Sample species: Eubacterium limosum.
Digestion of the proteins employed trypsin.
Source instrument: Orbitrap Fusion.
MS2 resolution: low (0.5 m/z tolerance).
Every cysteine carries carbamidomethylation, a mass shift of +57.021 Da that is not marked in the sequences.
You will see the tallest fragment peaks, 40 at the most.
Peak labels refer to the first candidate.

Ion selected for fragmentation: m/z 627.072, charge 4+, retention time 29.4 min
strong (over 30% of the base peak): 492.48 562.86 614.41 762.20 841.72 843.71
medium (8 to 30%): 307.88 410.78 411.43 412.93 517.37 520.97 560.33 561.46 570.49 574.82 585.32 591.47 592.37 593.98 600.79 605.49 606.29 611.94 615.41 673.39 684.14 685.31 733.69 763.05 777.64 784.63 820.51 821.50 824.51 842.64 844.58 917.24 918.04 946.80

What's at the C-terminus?
R, arginine.

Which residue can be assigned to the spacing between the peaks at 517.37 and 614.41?
The residue matching the gap of 97.04 is proline (P), residue mass 97.05.

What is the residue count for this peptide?
A total of 22 residues.

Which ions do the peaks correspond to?
y4: 517.37
y5: 614.41
y5++: 307.88
y7: 824.51
y12++: 684.14
y13++: 733.69
y14++: 762.20
y15++: 843.71
y15+++: 562.86
y16++: 917.24
y16+++: 611.94
b5: 560.33
b6: 673.39
b7: 820.51
b7++: 410.78
b8++: 492.48
b9++: 520.97
b10++: 570.49
b14++: 777.64
b15++: 841.72
b16+++: 593.98
b17++: 946.80
y5 M+1: 615.41
b7 M+1: 821.50

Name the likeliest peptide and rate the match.
HVHDALFYGVDDALKPIPPMNR
ID confidence: 0.99

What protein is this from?
Methyltransferase domain-containing protein (B2M23_06905, A0AAC9QTH9), residues 167 to 188; number of other genes with the same peptide: 1.

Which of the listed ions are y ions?
y4, y5, y7, y12, y13, y14, y15 and y16.

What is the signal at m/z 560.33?
m/z 560.33 = b5; the first 5 residues (HVHDA), charge 1+.